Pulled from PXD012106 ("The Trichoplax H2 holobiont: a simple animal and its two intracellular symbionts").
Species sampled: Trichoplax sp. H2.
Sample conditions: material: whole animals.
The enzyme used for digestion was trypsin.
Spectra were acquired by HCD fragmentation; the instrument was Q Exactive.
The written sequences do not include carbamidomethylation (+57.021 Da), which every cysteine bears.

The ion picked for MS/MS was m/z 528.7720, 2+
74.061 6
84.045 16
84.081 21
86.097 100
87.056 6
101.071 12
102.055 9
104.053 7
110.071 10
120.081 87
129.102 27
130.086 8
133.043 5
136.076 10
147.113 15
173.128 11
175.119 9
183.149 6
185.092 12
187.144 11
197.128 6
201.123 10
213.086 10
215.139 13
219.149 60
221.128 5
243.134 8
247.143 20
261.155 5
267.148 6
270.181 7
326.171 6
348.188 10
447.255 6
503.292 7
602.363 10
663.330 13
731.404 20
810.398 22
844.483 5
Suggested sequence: VFFSEVSNK [very strong, 99%]
Theoretical neutral mass: 1055.5288 Da | Explained intensity: 51% | Bond coverage: 6 of 8 | Neutral mass: 1055.529 Da
Fragment annotation:
84.045	imm. E-H2O
84.081	imm. K-NH3
87.056	imm. N
102.055	imm. E
120.081	imm. F
129.102	y1-H2O
130.086	y1-NH3
147.113	y1
219.149	a2
247.143	b2
261.155	y2
348.188	y3
447.255	y4
663.330	y6
810.398	y7